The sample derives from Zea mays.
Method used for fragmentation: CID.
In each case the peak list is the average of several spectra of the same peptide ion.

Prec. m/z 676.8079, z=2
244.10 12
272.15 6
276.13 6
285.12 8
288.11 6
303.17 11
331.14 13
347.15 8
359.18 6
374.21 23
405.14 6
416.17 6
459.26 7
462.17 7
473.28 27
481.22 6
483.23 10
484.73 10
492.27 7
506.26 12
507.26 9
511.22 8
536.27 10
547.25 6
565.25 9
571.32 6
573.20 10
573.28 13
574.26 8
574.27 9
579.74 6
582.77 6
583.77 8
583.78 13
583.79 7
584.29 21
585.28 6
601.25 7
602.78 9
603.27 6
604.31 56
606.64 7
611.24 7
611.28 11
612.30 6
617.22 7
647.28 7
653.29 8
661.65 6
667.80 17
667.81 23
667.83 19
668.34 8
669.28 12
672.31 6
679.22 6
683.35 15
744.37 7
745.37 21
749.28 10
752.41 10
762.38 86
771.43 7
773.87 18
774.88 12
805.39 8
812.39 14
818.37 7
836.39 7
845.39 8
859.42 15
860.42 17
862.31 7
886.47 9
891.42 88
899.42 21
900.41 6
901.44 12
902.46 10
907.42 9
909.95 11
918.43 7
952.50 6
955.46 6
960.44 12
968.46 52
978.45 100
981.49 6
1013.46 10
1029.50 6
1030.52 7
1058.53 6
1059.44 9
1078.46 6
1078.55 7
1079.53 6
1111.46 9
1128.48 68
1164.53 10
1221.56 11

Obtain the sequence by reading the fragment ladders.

Given a precursor m/z of 676.8079 and a charge of 2+, the neutral mass equals 1351.601 Da.

y series | from C-terminus | start H2O + H+ (19.018):
y ion 303.17: +284.15 = perhaps Q + R (order unknown)
y ion 374.21: +71.04 = A
y ion 473.28: +99.07 = V
y ion 604.31: +131.03 = M
y ion 762.38: +158.07 = perhaps A + S, or G + T (order unknown)
y ion 891.42: +129.04 = E
y ion 978.45: +87.03 = S
y ion 1164.53: +186.08 = W
y ion 1221.56: +57.03 = G
Intact peptide (MH+) less the final y ion: 131.05 = M

The b ions, taken from the N-terminus, build up from a proton (1.007):
b ion 462.17: +461.16 = a gap (residues unknown)
b ion 749.28: +287.11 = perhaps T + W (order unknown)

From these steps alone: MGWSE[158.07 Da]MVA[284.15 Da].

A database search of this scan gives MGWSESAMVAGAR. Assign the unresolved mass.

The gap of 158.07 is SA, calculated 158.069.
The gap of 284.15 is GAR, calculated 284.160.
Peptide mass: 1351.601 Da (calculated).

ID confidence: 99%
Peak identities:
244.10: internal GW
288.11: internal ESA
303.17: y3
331.14: internal GWS
347.15: a3
374.21: y4
462.17: b4
473.28: y5
481.22: y10-NH3 2+
573.20: b5-H2O
574.26: y11-NH3 2+
582.77: y11 2+
602.78: y12-NH3 2+
604.31: y6
611.28: y12 2+
667.80: parent-H2O 2+
744.37: y8-H2O
745.37: y8-NH3
749.28: b7
762.38: y8
862.31: b8-H2O
891.42: y9
960.44: y10-H2O
978.45: y10
1164.53: y11
1221.56: y12